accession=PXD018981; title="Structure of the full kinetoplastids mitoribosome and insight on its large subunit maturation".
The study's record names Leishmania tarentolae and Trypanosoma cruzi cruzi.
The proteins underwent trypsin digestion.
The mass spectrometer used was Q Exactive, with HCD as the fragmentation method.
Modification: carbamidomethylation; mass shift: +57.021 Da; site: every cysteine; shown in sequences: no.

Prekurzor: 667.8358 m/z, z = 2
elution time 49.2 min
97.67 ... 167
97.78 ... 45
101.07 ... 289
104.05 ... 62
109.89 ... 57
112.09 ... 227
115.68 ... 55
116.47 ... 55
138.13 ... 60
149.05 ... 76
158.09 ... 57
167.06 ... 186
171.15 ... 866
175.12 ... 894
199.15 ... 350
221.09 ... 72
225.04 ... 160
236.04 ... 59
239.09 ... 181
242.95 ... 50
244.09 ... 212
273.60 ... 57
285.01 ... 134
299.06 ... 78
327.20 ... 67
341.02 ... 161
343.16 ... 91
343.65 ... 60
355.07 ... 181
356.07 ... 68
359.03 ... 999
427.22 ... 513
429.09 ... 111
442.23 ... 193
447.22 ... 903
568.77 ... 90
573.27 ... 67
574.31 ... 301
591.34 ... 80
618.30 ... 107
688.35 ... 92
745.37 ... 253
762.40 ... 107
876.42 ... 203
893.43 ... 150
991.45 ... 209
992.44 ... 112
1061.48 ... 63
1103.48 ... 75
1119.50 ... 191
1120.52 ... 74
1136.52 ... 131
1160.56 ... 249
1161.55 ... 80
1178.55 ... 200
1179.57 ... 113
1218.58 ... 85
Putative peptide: VVQDMGNPYRR 0.99
PTMs: none | Error: +0.7 ppm | Cleavages seen: 7 of 10 | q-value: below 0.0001 | Source protein: Uncharacterized protein (LtaPh_3026500, A0A640KMQ3) | Residues: 478-488 | Precursor neutral mass: 1333.657 Da
Assignments: 101.07 is immonium Q; 104.05 is immonium M; 112.09 is immonium R-17; 158.09 is y1-17; 171.15 is a2; 175.12 is y1; 199.15 is b2; 244.09 is int. QD; 327.20 is b3; 343.16 is int. VQD; 442.23 is b4; 447.22 is y7^2; 568.77 is y9^2; 573.27 is b5; 574.31 is y4-17; 591.34 is y4; 618.30 is y10^2; 688.35 is y5-17; 745.37 is y6-17; 762.40 is y6; 876.42 is y7-17; 893.43 is y7; 991.45 is y8-17; 1119.50 is y9-17; 1136.52 is y9; 1160.56 is b10; 1218.58 is y10-17